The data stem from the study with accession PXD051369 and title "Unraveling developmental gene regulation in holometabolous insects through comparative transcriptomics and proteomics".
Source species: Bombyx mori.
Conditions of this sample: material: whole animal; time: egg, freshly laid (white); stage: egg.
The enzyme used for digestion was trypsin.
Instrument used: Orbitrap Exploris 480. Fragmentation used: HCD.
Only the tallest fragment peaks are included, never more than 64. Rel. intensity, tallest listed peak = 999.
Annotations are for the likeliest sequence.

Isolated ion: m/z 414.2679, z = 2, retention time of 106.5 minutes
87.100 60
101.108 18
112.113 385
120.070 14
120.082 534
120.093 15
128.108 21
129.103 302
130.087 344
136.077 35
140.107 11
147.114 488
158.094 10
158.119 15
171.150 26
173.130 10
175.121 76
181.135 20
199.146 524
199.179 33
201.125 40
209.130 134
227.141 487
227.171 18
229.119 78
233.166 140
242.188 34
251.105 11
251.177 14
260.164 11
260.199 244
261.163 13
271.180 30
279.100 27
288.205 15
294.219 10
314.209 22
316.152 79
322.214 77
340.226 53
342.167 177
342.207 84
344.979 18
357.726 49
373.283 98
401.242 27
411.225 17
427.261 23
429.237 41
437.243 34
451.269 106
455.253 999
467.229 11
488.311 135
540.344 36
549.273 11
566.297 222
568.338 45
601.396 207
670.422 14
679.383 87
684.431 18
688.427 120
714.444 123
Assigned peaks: 147.11 y1, 260.20 y2, 373.28 y3, 488.31 y4, 601.40 y5, 688.43 y6, 140.11 b1, 227.14 b2, 340.23 b3, 455.25 b4, 568.34 b5, 129.10 y1-18, 130.09 y1-17, 242.19 y2-18, 670.42 y6-18, 209.13 b2-18, 322.21 b3-18, 437.24 b4-18, 112.11 a1, 199.15 a2, 427.26 a4, 540.34 a5, 173.13 int. SL-28, 201.13 int. SL, 229.12 int. LD, 316.15 int. SLD, 342.21 int. LDI, 429.24 int. SLDI, 101.11 K immonium
ID: [Delta:H(2)C(2)]-ISLDILK
Reliability: very likely
Modified residues: an acetaldehyde adduct on the N-terminus
Precursor error: +5.8 ppm
Matched intensity: 72%
Order not fixed by the main ion series: none